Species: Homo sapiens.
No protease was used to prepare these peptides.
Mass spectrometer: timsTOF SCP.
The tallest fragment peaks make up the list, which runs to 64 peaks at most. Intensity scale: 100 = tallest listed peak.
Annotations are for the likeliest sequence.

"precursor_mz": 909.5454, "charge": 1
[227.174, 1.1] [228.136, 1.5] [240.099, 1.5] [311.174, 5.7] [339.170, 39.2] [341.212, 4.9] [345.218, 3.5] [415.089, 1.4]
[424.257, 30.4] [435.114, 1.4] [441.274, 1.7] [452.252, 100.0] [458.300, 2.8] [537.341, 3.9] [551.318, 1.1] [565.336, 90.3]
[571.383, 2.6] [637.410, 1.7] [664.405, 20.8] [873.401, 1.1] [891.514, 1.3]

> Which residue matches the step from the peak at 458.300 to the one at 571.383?
The match is leucine or isoleucine (L/I): gap 113.083, residue mass 113.084.

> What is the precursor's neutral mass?
908.538 Da, found by subtracting 1.00728 from the m/z and multiplying the difference by 1.

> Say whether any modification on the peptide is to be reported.
Yes, namely cyclisation to pyroglutamate on the N-terminus.

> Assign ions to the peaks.
227.174 is IL internal | 228.136 is y2-H2O | 240.099 is b2 | 311.174 is a3 | 339.170 is b3 | 345.218 is y3 | 424.257 is a4 | 441.274 is y4-NH3 | 452.252 is b4 | 458.300 is y4 | 537.341 is a5 | 565.336 is b5 | 571.383 is y5 | 664.405 is b6

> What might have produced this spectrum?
{"[Gln->pyro-Glu]-QQVILVQV": "99%"}

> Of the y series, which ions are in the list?
y3, y4 and y5.